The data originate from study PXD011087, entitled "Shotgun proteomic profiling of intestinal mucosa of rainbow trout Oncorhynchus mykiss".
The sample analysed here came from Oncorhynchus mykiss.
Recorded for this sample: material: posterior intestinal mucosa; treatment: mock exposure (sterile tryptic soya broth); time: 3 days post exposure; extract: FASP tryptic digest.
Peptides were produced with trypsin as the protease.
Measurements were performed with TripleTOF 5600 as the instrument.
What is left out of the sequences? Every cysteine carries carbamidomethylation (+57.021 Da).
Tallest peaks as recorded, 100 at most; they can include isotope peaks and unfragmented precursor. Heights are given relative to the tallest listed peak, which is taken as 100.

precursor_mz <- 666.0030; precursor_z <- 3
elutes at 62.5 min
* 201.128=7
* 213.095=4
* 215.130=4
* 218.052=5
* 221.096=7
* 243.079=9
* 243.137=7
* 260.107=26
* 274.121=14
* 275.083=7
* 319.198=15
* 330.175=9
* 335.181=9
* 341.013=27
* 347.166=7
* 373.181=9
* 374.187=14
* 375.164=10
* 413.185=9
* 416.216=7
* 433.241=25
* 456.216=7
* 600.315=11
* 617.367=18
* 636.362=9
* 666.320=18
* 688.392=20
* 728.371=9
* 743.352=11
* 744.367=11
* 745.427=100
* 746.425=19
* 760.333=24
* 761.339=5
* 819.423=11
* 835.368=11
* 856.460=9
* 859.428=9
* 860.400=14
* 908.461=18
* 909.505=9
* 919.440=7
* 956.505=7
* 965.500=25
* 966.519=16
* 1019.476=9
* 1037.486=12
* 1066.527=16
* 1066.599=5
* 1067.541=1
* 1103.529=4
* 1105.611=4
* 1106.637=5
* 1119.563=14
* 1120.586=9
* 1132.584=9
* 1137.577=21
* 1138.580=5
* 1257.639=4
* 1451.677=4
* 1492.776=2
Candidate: VCLLGCGVATGYGAALNTAK
How sure: fairly confident
Mods: only the fixed ones | Chemical formula: C85H142N24O27S2 | Monoisotopic mass: 1994.9918 Da | Precursor error: -2.3 ppm | Explained intensity: 47% | Organism: Oncorhynchus mykiss | Order not shown by the fragments: V1-C2, L3-G7, A9-T10, G11-Y12, A15-L16, T18-K20
Matched peaks:
319.20 → y3
433.24 → y4
617.37 → y6
688.39 → y7
745.43 → y8
965.50 → y10
1137.58 → y12
260.11 → b2
760.33 → b7
859.43 → b8
416.22 → y4-NH3
1119.56 → y12-H2O
274.12 → CL internal
275.08 → GCG internal
746.43 → y8 M+1
761.34 → b7 M+1
1138.58 → y12 M+1